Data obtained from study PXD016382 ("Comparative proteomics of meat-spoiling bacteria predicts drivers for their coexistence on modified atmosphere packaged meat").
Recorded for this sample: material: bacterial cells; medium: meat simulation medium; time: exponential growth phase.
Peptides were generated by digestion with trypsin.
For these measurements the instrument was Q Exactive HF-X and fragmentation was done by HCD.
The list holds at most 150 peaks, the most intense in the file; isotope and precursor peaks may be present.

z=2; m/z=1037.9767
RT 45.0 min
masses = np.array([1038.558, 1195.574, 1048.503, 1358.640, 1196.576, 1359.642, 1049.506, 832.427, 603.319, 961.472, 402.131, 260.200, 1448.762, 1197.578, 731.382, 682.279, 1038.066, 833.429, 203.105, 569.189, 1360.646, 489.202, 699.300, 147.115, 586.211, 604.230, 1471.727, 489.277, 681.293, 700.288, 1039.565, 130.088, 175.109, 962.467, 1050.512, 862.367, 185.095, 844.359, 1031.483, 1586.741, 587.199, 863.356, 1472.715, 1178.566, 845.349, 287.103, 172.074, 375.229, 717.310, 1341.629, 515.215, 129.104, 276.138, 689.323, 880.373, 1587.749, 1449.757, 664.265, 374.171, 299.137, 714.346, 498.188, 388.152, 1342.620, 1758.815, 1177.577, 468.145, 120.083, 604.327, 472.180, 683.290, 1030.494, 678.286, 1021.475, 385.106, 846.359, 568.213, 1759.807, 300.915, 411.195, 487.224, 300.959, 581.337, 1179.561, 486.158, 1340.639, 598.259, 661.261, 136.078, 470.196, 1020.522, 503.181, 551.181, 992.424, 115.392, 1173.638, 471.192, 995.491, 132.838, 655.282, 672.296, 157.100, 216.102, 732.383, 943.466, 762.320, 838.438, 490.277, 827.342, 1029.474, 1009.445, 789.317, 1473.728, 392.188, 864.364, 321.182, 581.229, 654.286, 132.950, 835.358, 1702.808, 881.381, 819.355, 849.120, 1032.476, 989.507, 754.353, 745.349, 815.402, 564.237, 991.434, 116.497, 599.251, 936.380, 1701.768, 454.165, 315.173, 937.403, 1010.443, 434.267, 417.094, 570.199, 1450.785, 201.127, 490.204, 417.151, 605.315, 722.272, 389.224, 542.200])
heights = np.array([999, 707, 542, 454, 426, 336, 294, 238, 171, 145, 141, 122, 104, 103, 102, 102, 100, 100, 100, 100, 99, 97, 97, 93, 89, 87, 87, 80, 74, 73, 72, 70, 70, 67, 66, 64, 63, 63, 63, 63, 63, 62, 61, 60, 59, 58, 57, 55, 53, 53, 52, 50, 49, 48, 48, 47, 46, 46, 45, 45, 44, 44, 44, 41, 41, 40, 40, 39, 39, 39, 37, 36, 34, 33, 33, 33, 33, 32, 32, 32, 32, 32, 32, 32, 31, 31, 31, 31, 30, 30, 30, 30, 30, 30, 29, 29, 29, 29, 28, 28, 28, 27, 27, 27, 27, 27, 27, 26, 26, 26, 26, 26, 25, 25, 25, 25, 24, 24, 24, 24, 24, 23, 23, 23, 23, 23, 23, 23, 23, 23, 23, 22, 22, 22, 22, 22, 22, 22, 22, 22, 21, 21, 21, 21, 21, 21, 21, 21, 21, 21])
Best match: TTNGDDLYFSETQNNDLK (confidence 0.99)
PTMs: none
Formula: C87H131N23O36
Calculated mass: 2073.9127 Da
Mass error: +12.6 ppm
Matched intensity: 62%
Bond coverage: 16 of 17
Measured neutral mass: 2073.939 Da
What each peak is: y1 = 147.115, y2 = 260.200, y3 = 375.229, y4 = 489.277, y5 = 603.319, y6 = 731.382, y7 = 832.427, y8 = 961.472, y9 = 1048.503, y10 = 1195.574, y11 = 1358.640, y12 = 1471.727, y13 = 1586.741, y14 = 1701.768, y15 = 1758.815, b2 = 203.105, b4 = 374.171, b5 = 489.202, b6 = 604.230, b7 = 717.310, b8 = 880.373, y1-H2O = 129.104, y1-NH3 = 130.088, y6-NH3 = 714.346, y7-NH3 = 815.402, y8-H2O = 943.466, y9-H2O = 1030.494, y9-NH3 = 1031.483, y11-H2O = 1340.639, b2-H2O = 185.095, b3-H2O = 299.137, b5-H2O = 471.192, b6-NH3 = 587.199, b7-H2O = 699.300, b7-NH3 = 700.288, b8-H2O = 862.367, b8-NH3 = 863.356, b9-H2O = 1009.445, a2 = 175.109, a7 = 689.323, int NG = 172.074, int TN = 216.102, int NGD = 287.103, int TNGD = 388.152, int DLY = 392.188, int NGDD = 402.131, F immonium = 120.083, Y immonium = 136.078, b5 iso1 = 490.204, y4 iso1 = 490.277, y5 iso1 = 604.327, y6 iso1 = 732.383, y7 iso1 = 833.429, b8-NH3 iso1 = 864.364, b8 iso1 = 881.381, y8 iso1 = 962.467, b9-H2O iso1 = 1010.443, y9 iso1 = 1049.506, y9 iso2 = 1050.512, y10 iso1 = 1196.576, y10 iso2 = 1197.578, y11 iso1 = 1359.642, y11 iso2 = 1360.646, y13 iso1 = 1587.749, y15 iso1 = 1759.807